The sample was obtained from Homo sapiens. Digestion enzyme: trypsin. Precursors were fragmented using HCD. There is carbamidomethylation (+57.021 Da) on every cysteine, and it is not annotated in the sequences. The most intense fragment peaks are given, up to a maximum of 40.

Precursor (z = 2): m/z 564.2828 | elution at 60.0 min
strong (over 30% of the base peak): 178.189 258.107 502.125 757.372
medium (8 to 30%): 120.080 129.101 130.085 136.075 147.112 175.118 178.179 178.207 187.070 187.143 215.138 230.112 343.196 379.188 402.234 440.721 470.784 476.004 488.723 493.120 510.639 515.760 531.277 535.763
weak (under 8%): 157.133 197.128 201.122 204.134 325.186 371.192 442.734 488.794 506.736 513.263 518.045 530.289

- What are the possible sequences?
  ADALPEEPSAK
P(correct): 0.99
Next best: none found

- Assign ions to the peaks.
  - 129.101: y1-H2O
- 130.085: y1-NH3
- 147.112: y1
- 187.070: b2
- 201.122: y2-NH3
- 230.112: a3
- 258.107: b3
- 343.196: a4
- 371.192: b4
- 379.188: y7^2+
- 402.234: y4
- 513.263: y5-H2O
- 531.277: y5
- 757.372: y7

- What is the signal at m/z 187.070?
  That peak, m/z 187.070, is b2: the first 2 residues (AD), charge 1+.

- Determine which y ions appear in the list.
  y1, y4, y5 and y7.

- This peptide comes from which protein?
  Ubiquitin carboxyl-terminal hydrolase 14 (USP14, P54578), residues 75 to 85.

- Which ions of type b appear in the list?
  b2, b3 and b4.